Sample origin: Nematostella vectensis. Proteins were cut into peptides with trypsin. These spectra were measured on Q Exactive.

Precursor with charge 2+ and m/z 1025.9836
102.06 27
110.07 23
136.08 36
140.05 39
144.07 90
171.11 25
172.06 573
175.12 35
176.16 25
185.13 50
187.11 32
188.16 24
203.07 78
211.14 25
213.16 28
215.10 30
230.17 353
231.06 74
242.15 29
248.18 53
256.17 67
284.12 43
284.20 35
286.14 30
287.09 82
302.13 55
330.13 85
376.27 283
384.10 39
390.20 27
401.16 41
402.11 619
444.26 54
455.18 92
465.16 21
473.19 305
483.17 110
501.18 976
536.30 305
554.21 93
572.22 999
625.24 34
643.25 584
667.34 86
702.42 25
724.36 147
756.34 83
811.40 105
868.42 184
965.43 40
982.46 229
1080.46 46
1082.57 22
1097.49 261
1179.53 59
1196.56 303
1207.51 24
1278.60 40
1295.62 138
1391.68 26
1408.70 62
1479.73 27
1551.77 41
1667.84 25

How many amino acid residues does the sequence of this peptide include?
17 residues.

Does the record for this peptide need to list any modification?
Yes. Reportable: acetylation on the N-terminus, carbamidomethylation on C16 and a TMT 6/10/11-plex tag on K17.

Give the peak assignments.
572.22  b(5)+
501.18  b(4)+
402.11  b(3)+
643.25  b(6)+
172.06  b(1)+
230.17  whole tag
536.30  y(2)+
473.19  a(4)+
1196.56  y(9)+
376.27  y(1)+
1097.49  y(8)+
982.46  y(7)+
868.42  y(6)+
724.36  y(4)+
1295.62  y(10)+
483.17  b(4)-H2O+
811.40  y(5)+
554.21  b(5)-H2O+
144.07  a(1)+
667.34  y(3)+
330.13  DDV internal
756.34  b(7)+
287.09  b(2)+
203.07  DD-CO internal
231.06  DD internal
256.17  AAL internal
1408.70  y(11)+
1179.53  y(9)-NH3+
185.13  AL internal
1080.46  y(8)-NH3+
401.16  DDVA internal
1278.60  y(10)-NH3+
965.43  y(7)-NH3+
384.10  b(3)-H2O+
284.20  ALV internal
625.24  b(6)-H2O+
187.11  DV-CO internal
215.10  DV internal
286.14  DVA internal
242.15  VAA internal
213.16  LV internal
102.06  immonium E
1391.68  y(11)-NH3+
171.11  VA internal

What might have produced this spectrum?
[+42.0106]-EDDVAALVVDNGSGMC[+57.0215]K[+229.1629]
Posterior probability: 0.99

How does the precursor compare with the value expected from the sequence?
The mass error is -1.1 ppm, as the calculated m/z is 1025.9848.

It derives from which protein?
Actin (NEMVEDRAFT_v1g169611, A7SEB1), residues 2 to 18.

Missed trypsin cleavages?
No missed cleavages.

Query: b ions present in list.
b1, b2, b3, b4, b5, b6 and b7.